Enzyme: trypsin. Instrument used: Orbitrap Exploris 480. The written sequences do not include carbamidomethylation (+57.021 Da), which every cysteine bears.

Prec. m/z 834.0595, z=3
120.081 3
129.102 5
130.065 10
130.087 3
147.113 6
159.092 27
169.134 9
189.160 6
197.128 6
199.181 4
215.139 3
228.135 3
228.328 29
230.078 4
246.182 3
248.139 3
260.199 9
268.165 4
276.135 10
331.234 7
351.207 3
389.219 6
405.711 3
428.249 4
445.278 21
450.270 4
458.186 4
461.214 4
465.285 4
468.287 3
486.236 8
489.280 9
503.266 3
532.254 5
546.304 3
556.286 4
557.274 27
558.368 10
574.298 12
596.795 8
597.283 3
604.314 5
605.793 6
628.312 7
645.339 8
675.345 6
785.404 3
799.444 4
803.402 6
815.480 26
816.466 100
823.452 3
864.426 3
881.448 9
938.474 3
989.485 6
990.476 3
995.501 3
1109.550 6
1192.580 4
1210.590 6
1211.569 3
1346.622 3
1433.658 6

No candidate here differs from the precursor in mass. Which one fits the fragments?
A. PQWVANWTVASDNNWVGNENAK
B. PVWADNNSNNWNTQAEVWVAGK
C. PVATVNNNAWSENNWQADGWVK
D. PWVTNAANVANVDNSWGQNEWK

PVATVNNNAWSENNWQADGWVK, listed as C.

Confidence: 99%
Fragment assignments: {"129.102": "y1-H2O", "130.087": "y1-NH3", "147.113": "y1", "159.092": "W immonium", "169.134": "a2", "197.128": "b2", "246.182": "y2", "268.165": "b3", "351.207": "b4-H2O", "450.270": "b5-H2O", "468.287": "b5", "486.236": "y8-H2O++", "489.280": "y4", "604.314": "y5", "675.345": "y6", "785.404": "y7-H2O", "803.402": "y7", "864.426": "b9-NH3", "881.448": "b9", "989.485": "y8", "1346.622": "y11", "1433.658": "y12"}